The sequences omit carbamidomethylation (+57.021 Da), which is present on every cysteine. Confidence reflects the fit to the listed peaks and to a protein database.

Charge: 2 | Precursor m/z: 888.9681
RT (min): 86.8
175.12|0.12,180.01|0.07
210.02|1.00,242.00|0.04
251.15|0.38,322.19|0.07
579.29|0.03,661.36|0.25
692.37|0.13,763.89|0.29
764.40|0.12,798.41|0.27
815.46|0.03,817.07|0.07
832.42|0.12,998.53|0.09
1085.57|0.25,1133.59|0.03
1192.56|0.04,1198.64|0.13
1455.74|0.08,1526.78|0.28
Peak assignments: 175.12 is y1 | 251.15 is b2 | 322.19 is b3 | 579.29 is b5 | 661.36 is y7 | 692.37 is b6 | 763.89 is y15^2+ | 798.41 is y8 | 832.42 is y16^2+ | 998.53 is y10 | 1085.57 is y11 | 1198.64 is y12 | 1455.74 is y14 | 1526.78 is y15
Putative peptide: LHAEQLSSLHGSSLAAR, 0.99
PTMs: none | Molecular formula: C75H125N25O25 | Monoisotopic mass: 1775.9278 Da | Matched intensity: 64% | Bond coverage: 9 of 16 | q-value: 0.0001 | Taxon: Pseudomonas putida | Order not fixed by the main ion series: E4-Q5, S8-L9, G11-A16

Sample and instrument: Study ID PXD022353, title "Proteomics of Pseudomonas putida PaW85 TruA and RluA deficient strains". In terms of species, the sample is from Pseudomonas putida KT2440. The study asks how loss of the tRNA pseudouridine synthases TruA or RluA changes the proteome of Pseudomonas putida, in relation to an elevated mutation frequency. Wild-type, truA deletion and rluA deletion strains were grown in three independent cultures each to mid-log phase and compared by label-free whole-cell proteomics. The sample: strain: PaW85 (KT2440 isogenic); material: whole cells; genotype: truA deletion; medium: M9 glucose + casamino acids; time: mid-log phase. Digest: trypsin. Instrument of acquisition: LTQ Orbitrap XL.